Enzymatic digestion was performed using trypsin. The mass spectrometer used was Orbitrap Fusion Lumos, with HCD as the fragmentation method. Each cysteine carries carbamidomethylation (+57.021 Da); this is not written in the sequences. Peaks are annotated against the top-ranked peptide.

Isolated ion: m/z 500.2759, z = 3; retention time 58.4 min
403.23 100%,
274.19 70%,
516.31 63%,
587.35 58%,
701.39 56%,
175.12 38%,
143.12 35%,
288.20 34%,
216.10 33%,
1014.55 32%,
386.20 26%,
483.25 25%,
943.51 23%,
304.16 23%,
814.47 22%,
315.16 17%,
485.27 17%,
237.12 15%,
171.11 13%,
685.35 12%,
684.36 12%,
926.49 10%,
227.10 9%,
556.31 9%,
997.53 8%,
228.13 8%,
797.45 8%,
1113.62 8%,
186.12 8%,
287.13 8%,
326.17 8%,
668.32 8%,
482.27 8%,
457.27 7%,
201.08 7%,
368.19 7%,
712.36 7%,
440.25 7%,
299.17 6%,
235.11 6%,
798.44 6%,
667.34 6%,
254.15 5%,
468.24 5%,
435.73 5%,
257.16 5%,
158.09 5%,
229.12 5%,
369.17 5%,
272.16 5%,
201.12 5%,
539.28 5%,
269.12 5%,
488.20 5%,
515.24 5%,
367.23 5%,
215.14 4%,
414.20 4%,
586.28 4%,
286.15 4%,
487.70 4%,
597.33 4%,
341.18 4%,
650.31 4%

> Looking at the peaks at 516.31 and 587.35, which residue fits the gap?
Delta = 71.04; match: alanine (A) (residue mass 71.04).

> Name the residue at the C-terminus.
Arginine (R)

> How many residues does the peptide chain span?
14 residues.

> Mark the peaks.
175.12 [y1], 304.16 [y2], 403.23 [y3], 516.31 [y4], 587.35 [y5], 701.39 [y6], 814.47 [y7], 943.51 [y8], 1014.55 [y9], 1113.62 [y10], 171.11 [b2], 272.16 [b3], 386.20 [b4], 485.27 [b5], 556.31 [b6], 685.35 [b7], 798.44 [b8], 158.09 [y1-NH3], 286.15 [y2-H2O], 287.13 [y2-NH3], 684.36 [y6-NH3], 797.45 [y7-NH3], 926.49 [y8-NH3], 997.53 [y9-NH3], 254.15 [b3-H2O], 368.19 [b4-H2O], 369.17 [b4-NH3], 468.24 [b5-NH3], 539.28 [b6-NH3], 667.34 [b7-H2O], 668.32 [b7-NH3], 143.12 [a2], 457.27 [a5], 201.08 [int(AE)], 201.12 [int(VT)], 216.10 [int(TN)], 228.13 [int(LN)], 229.12 [int(VE)], 299.17 [int(LNA)], 315.16 [int(VTN)], 414.20 [int(NVAE)]

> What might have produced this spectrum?
  AVTNVAELNALVER: 0.99

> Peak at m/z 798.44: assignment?
m/z 798.44 is due to b8, that is, the first 8 residues (AVTNVAEL), charge 1+.